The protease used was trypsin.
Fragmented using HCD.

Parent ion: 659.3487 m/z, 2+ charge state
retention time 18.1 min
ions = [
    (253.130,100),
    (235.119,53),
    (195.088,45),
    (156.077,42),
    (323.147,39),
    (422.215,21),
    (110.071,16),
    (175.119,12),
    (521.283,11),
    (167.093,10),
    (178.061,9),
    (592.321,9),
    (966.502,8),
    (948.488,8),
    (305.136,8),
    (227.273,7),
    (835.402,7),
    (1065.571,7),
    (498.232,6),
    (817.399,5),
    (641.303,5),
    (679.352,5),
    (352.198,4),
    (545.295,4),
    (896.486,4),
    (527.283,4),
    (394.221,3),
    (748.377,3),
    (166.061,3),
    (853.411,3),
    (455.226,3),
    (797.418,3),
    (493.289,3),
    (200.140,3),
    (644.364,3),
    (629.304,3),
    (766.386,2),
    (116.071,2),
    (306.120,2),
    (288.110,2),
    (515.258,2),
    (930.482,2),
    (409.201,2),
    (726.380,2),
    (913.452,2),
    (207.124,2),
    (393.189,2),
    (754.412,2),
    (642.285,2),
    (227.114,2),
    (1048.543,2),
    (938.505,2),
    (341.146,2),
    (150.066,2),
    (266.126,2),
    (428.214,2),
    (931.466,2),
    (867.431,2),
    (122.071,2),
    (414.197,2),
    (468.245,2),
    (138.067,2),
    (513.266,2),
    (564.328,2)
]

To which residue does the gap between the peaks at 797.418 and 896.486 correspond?
Gap: 99.068 | Match: valine (V) | Residue mass: 99.068

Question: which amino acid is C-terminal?
Histidine [H].

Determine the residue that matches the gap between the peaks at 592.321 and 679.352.
Subtraction gives 87.031, which matches the residue mass of serine (S) (87.032).

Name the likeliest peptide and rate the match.
GHQVVASSSLVPH (confidence 0.99)

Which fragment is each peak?
253.130	y2
235.119	y2-H2O
195.088	b2
156.077	y1
323.147	b3
422.215	b4
110.071	imm. H
521.283	b5
167.093	a2
592.321	b6
966.502	b10
948.488	b10-H2O
305.136	b3-H2O
835.402	b9-H2O
1065.571	b11
679.352	b7
352.198	y3
896.486	y9
394.221	a4
748.377	b8-H2O
853.411	b9
797.418	y8
493.289	a5
766.386	b8
306.120	b3-NH3
726.380	y7
1048.543	b11-NH3
938.505	a10
266.126	internal HQ
138.067	y1-H2O
564.328	a6

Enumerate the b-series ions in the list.
b2, b3, b4, b5, b6, b7, b8, b9, b10 and b11.